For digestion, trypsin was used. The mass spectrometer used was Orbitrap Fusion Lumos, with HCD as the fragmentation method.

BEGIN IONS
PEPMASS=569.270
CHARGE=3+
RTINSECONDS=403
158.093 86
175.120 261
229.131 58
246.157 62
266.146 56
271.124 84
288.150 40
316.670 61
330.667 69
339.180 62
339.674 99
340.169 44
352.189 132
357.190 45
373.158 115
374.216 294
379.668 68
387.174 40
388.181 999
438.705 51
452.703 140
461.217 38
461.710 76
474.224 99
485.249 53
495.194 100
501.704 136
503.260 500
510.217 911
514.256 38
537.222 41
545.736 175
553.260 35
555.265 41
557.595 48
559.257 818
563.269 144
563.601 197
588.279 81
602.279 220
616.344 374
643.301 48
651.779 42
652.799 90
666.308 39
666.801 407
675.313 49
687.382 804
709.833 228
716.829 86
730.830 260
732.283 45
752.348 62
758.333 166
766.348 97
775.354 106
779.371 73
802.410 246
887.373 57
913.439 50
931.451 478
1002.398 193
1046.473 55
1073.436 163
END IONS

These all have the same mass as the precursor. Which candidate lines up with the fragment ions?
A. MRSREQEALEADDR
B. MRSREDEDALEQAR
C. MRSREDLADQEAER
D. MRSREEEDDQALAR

B. Ion types: b and y; matched: 8 for A, 22 for B, 11 for C and 10 for D.

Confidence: 99%
Peak annotations: 158.09 y1-NH3, 175.12 y1, 229.13 y2-NH3, 246.16 y2, 266.15 b4^2, 271.12 b2-NH3, 288.15 b2, 330.67 b5^2, 357.19 y3-NH3, 374.22 y3, 379.67 b6-NH3^2, 388.18 b6^2, 452.70 b7^2, 485.25 y4-H2O, 501.70 b8-NH3^2, 503.26 y4, 510.22 b8^2, 514.26 b4-NH3, 537.22 b9-NH3^2, 545.74 b9^2, 563.27 precursor-H2O^3, 563.60 precursor-NH3^3, 602.28 b10^2, 616.34 y5, 643.30 b5-NH3, 666.80 b11^2, 687.38 y6, 709.83 y12^2, 730.83 b12^2, 758.33 b6-NH3, 766.35 b13^2, 775.35 b6, 779.37 y13-NH3^2, 802.41 y7, 887.37 b7-NH3, 913.44 y8-H2O, 931.45 y8, 1002.40 b8-NH3, 1046.47 y9, 1073.44 b9-NH3